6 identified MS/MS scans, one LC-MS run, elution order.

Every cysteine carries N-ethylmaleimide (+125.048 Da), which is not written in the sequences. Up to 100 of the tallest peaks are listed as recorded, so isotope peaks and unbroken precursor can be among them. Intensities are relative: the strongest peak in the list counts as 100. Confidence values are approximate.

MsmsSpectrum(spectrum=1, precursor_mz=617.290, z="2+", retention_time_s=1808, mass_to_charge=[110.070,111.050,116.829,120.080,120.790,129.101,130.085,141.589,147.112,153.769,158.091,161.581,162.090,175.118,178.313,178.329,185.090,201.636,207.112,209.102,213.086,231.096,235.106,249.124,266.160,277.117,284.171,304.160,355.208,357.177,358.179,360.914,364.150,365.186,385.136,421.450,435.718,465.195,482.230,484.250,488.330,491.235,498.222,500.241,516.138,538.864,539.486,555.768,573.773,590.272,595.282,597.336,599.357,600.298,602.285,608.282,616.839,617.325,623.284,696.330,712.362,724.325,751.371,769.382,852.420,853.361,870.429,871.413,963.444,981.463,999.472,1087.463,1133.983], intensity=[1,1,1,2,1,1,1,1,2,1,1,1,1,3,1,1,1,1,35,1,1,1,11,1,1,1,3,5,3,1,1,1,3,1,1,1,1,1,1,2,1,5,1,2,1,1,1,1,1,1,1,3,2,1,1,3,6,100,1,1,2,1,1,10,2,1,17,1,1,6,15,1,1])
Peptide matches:
  SFETGDIEAHK (0.99)
Matched intensity: 50%
Residues the ladder does not order: none
Marked peaks: 110.070 = H immonium, 120.080 = F immonium, 129.101 = y1-H2O+, 130.085 = y1-NH3+, 147.112 = y1+, 207.112 = a2+, 209.102 = int(AH), 213.086 = int(ET-H2O), 231.096 = int(ET), 235.106 = b2+, 249.124 = int(FE-CO), 266.160 = y2-H2O+, 277.117 = int(FE), 284.171 = y2+, 355.208 = y3+, 364.150 = b3+, 435.718 = y8++, 465.195 = b4+, 484.250 = y4+, 491.235 = y9-H2O++, 500.241 = y9++, 573.773 = y10++, 597.336 = y5+, 608.282 = prec-H2O++, 712.362 = y6+, 751.371 = y7-H2O+, 769.382 = y7+, 852.420 = y8-H2O+, 870.429 = y8+, 981.463 = y9-H2O+, 999.472 = y9+, 1087.463 = b10+

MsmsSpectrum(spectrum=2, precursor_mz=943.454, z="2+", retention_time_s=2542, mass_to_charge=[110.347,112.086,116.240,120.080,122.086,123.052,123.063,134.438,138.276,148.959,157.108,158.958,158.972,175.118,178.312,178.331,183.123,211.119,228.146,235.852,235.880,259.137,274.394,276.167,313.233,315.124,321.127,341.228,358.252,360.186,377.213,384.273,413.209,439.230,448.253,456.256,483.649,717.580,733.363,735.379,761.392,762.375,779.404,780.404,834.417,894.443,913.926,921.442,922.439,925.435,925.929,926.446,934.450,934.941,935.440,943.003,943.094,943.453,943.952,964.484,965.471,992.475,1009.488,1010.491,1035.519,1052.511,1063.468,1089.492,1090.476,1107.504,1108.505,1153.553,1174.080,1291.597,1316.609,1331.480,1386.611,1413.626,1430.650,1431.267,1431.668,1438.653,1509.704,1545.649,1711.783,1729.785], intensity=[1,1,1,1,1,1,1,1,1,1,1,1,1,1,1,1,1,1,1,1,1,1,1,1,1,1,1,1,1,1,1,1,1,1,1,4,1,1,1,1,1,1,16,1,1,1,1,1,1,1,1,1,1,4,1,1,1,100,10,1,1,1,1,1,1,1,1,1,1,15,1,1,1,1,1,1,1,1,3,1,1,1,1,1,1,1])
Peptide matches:
  RAIDNYTSADPSFATTR (0.99)
Matched intensity: 96%
Residues the ladder does not order: P11-S12
Marked peaks: 112.086 = R-NH3 immonium, 120.080 = F immonium, 157.108 = y1-H2O+, 175.118 = y1+, 211.119 = b2-NH3+, 228.146 = b2+, 259.137 = y2-NH3+, 276.167 = y2+, 313.233 = a3+, 341.228 = b3+, 360.186 = y3-NH3+, 377.213 = y3+, 439.230 = b4-NH3+, 448.253 = y4+, 456.256 = b4+, 733.363 = b6+, 761.392 = y7-H2O+, 762.375 = y7-NH3+, 779.404 = y7+, 780.404 = y7+ M+1, 834.417 = b7+, 894.443 = y8+, 921.442 = b8+, 922.439 = b8+ M+1, 934.450 = prec-H2O++, 934.941 = prec-NH3++, 935.440 = prec-NH3++ M+1, 943.453 = prec++, 943.952 = prec++ M+1, 964.484 = a9+, 965.471 = y9+, 992.475 = b9+, 1052.511 = y10+, 1089.492 = b10-H2O+, 1090.476 = b10-NH3+, 1107.504 = b10+, 1108.505 = b10+ M+1, 1153.553 = y11+, 1291.597 = b12+, 1316.609 = y12+, 1413.626 = y13-NH3+, 1430.650 = y13+, 1438.653 = b13+, 1509.704 = b14+, 1711.783 = b16+, 1729.785 = y16+

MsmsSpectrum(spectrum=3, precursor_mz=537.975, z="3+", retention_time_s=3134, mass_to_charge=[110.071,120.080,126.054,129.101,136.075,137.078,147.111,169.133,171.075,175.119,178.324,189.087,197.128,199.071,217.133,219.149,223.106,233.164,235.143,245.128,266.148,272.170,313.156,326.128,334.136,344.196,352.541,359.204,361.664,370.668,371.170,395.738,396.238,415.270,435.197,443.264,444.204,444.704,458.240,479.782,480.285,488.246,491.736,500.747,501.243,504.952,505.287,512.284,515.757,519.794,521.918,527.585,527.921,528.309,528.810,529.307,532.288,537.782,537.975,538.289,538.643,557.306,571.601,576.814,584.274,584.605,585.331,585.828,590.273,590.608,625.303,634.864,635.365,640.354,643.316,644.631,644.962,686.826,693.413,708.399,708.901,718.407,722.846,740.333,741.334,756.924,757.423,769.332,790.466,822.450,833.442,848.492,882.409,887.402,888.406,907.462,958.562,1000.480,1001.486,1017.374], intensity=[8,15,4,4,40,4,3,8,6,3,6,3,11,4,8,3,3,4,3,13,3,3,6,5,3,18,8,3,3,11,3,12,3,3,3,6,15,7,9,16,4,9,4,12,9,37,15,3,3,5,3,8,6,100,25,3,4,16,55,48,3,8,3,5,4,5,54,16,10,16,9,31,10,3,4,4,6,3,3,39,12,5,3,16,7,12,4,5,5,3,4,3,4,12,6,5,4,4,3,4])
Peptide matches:
  VPFVNPPAPPAPRPR (0.99)
Matched intensity: 57%
Residues the ladder does not order: P7-A8, P10-R13
Marked peaks: 120.080 = F immonium, 169.133 = a2+, 175.119 = y1+, 197.128 = b2+, 217.133 = int(PF-CO), 245.128 = int(PF), 266.148 = int(PPA), 272.170 = y2+, 344.196 = b3+, 395.738 = y7++, 396.238 = y7++ M+1, 415.270 = a4+, 443.264 = b4+, 458.240 = int(PFVN), 479.782 = y9++, 480.285 = y9++ M+1, 504.952 = y14+++, 505.287 = y14+++ M+1, 519.794 = y10-NH3++, 528.309 = y10++, 528.810 = y10++ M+1, 529.307 = y10++ M+2, 537.975 = prec+++, 557.306 = b5+, 576.814 = y11-NH3++, 585.331 = y11++, 585.828 = y11++ M+1, 634.864 = y12++, 635.365 = y12++ M+1, 693.413 = y6+, 708.399 = y13++, 708.901 = y13++ M+1, 756.924 = y14++, 757.423 = y14++ M+1, 790.466 = y7+, 822.450 = b8+, 958.562 = y9+

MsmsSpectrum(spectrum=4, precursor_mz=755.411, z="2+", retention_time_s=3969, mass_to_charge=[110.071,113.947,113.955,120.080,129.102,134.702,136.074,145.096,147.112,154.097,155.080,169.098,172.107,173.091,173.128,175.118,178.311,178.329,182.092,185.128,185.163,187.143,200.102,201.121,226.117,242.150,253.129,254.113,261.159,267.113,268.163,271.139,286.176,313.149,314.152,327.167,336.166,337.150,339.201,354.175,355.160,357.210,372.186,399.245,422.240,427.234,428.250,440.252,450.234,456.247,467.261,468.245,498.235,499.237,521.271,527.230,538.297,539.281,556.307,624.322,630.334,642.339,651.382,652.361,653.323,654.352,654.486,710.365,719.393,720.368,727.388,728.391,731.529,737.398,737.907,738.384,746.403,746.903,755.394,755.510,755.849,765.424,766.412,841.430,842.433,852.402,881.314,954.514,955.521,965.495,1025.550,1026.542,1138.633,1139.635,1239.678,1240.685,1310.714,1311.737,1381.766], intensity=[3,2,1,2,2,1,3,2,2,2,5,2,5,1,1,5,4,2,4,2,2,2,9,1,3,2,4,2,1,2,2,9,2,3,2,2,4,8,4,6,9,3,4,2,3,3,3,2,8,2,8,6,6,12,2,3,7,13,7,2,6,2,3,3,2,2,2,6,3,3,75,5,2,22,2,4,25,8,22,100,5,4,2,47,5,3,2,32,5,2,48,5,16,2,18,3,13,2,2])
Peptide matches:
  QAATLAINPPTAWR (0.99)
Matched intensity: 61%
Residues the ladder does not order: P10-W13
Marked peaks: 145.096 = int(AT-CO), 155.080 = int(AT-H2O), 172.107 = a2+, 173.091 = int(AT), 175.118 = y1+, 182.092 = b2-H2O+, 185.128 = int(LA), 200.102 = b2+, 253.129 = b3-H2O+, 254.113 = b3-NH3+, 268.163 = int(ATL-H2O), 271.139 = b3+, 286.176 = int(ATL), 354.175 = b4-H2O+, 355.160 = b4-NH3+, 357.210 = int(AATL), 372.186 = b4+, 422.240 = int(INPP), 467.261 = b5-H2O+, 468.245 = b5-NH3+, 538.297 = b6-H2O+, 539.281 = b6-NH3+, 556.307 = b6+, 630.334 = y5+, 651.382 = b7-H2O+, 652.361 = b7-NH3+, 710.365 = y6-NH3+, 727.388 = y6+, 728.391 = y6+ M+1, 746.403 = prec-H2O++, 746.903 = prec-H2O++ M+1, 765.424 = b8-H2O+, 766.412 = b8-NH3+, 841.430 = y7+, 842.433 = y7+ M+1, 954.514 = y8+, 955.521 = y8+ M+1, 1025.550 = y9+, 1138.633 = y10+, 1139.635 = y10+ M+1, 1239.678 = y11+, 1240.685 = y11+ M+1, 1310.714 = y12+, 1381.766 = y13+

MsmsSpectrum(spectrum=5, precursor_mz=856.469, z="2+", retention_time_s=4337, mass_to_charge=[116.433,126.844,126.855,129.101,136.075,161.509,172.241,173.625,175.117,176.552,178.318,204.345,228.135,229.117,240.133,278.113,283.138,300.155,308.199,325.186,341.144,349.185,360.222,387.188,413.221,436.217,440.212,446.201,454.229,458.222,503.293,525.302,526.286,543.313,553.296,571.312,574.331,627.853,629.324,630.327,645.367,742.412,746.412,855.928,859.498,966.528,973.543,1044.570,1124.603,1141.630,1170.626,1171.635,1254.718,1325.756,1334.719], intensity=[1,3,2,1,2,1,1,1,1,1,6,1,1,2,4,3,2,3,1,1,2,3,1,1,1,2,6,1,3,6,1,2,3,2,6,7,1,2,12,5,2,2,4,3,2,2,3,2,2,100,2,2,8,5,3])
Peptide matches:
  GTVEALPANITAAVSAAR (0.99)
Matched intensity: 71%
Residues the ladder does not order: G1-E4, V14-A17
Marked peaks: 175.117 = y1+, 228.135 = int(NI), 229.117 = int(VE), 240.133 = b3-H2O+, 283.138 = int(PAN), 300.155 = int(VEA), 387.188 = b4+, 440.212 = b5-H2O+, 458.222 = b5+, 503.293 = y5+, 543.313 = a6+, 553.296 = b6-H2O+, 571.312 = b6+, 574.331 = y6+, 627.853 = y13++, 645.367 = y7+, 746.412 = y8+, 859.498 = y9+, 966.528 = b10+, 973.543 = y10+, 1044.570 = y11+, 1124.603 = y12-NH3+, 1141.630 = y12+, 1254.718 = y13+, 1325.756 = y14+

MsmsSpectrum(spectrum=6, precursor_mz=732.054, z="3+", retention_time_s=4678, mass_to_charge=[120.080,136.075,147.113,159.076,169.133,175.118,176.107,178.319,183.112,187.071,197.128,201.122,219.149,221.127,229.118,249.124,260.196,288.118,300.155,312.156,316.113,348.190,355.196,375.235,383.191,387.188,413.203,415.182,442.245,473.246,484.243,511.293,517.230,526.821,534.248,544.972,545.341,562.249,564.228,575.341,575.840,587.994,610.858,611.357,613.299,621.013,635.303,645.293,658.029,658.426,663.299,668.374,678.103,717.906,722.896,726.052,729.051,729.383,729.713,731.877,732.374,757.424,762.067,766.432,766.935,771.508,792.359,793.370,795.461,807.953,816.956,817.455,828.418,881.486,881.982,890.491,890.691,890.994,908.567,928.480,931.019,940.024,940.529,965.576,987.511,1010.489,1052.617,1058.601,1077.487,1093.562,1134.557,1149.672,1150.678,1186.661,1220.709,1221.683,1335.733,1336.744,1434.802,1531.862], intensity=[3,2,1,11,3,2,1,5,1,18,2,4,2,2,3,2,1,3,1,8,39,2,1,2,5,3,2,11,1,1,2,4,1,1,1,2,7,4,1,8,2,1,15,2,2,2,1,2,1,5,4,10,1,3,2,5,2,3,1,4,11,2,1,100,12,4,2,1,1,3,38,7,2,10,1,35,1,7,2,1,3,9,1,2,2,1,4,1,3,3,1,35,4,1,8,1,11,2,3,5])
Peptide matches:
  DAEVFTPVDAPSGHIIGLVTR (0.99)
Matched intensity: 85%
Residues the ladder does not order: D1-A2, S12-G13, G17-L18, V19-T20
Marked peaks: 120.080 = F immonium, 159.076 = a2+, 169.133 = int(PV-CO), 175.118 = y1+, 183.112 = int(VT-H2O), 187.071 = b2+, 197.128 = int(PV), 201.122 = int(VT), 221.127 = int(FT-CO), 229.118 = int(EV), 249.124 = int(FT), 288.118 = a3+, 300.155 = int(AEV), 312.156 = int(PVD), 316.113 = b3+, 348.190 = int(VFT), 375.235 = y3+, 383.191 = int(PVDA), 387.188 = a4+, 413.203 = int(TPVD), 415.182 = b4+, 545.341 = y5+, 562.249 = b5+, 575.341 = y11++, 575.840 = y11++ M+1, 610.858 = y12++, 611.357 = y12++ M+1, 635.303 = a6+, 645.293 = b6-H2O+, 658.426 = y6+, 663.299 = b6+, 668.374 = y13++, 717.906 = y14++, 726.052 = prec-H2O+++, 757.424 = y15-H2O++, 766.432 = y15++, 766.935 = y15++ M+1, 771.508 = y7+, 807.953 = y16-H2O++, 816.956 = y16++, 817.455 = y16++ M+1, 881.486 = y17-H2O++, 881.982 = y17-H2O++ M+1, 890.491 = y17++, 890.994 = y17++ M+1, 908.567 = y8+, 931.019 = y18-H2O++, 940.024 = y18++, 940.529 = y18++ M+1, 1052.617 = y10+, 1149.672 = y11+, 1150.678 = y11+ M+1, 1220.709 = y12+, 1335.733 = y13+, 1336.744 = y13+ M+1, 1434.802 = y14+, 1531.862 = y15+

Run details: Species listed for the study: Yarrowia lipolytica and Rhodotorula toruloides. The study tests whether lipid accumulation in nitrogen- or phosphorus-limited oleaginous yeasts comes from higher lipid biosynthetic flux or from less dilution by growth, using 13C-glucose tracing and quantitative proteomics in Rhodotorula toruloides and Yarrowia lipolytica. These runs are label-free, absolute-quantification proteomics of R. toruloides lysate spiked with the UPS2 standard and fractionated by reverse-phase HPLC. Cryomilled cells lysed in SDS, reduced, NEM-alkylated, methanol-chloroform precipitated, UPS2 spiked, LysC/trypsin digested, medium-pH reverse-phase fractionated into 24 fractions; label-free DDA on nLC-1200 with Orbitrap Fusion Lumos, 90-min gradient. Sample details: strain: IFO0880; material: cells; method: label-free data-dependent acquisition, Orbitrap Fusion Lumos. Digestion: trypsin. The fragments were produced by HCD.